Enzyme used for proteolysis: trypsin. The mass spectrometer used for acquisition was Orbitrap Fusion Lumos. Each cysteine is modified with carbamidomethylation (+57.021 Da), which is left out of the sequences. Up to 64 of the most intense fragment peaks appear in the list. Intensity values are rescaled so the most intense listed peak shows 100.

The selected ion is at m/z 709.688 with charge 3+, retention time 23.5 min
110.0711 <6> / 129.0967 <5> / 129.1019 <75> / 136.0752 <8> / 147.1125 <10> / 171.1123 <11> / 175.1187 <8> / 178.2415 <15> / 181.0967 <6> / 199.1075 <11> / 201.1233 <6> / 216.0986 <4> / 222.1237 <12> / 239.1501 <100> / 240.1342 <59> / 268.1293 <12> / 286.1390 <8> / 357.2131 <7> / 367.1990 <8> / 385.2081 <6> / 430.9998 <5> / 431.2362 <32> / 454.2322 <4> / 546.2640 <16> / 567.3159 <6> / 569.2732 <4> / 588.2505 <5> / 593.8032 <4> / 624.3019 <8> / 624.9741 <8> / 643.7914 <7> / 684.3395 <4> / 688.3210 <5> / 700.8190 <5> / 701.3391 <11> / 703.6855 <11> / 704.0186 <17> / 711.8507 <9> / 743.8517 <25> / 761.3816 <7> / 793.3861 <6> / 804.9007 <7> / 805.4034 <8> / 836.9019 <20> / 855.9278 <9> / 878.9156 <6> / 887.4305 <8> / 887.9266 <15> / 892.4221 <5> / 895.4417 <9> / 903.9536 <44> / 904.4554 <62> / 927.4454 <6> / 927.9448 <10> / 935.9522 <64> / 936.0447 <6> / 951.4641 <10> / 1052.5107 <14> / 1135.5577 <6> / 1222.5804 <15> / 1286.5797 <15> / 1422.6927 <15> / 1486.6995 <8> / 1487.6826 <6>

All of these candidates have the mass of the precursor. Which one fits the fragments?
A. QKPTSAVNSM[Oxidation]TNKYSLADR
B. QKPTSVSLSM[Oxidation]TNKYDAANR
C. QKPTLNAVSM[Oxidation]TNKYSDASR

B fits best. Matched b and y ion counts: 6 for A, 13 for B and 5 for C.

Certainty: 99%
What each peak is: imm. Y 136.08, PT-28 internal 171.11, y1 175.12, PT-18 internal 181.10, PT internal 199.11, SL internal 201.12, TN internal 216.10, b2-18 239.15, b2-17 240.13, PTS-18 internal 268.13, PTS internal 286.14, PTSV internal 385.21, y4 431.24, y5 546.26, y17^3+ 624.30, y11^2+ 643.79, parent-18^3+ 703.69, parent-17^3+ 704.02, y13-64^2+ 711.85, y13^2+ 743.85, y14-64^2+ 761.38, y14^2+ 793.39, y15-64^2+ 804.90, y15-64^2+ iso1 805.40, y15^2+ 836.90, y16-17^2+ 878.92, y16^2+ 887.43, y16^2+ iso1 887.93, y17-64^2+ 903.95, y17-64^2+ iso1 904.46, y17-17^2+ 927.45, y17-17^2+ iso1 927.94, y17^2+ 935.95, y8 951.46, y9 1052.51, y11-64 1222.58, y11 1286.58, y13-64 1422.69, y13 1486.70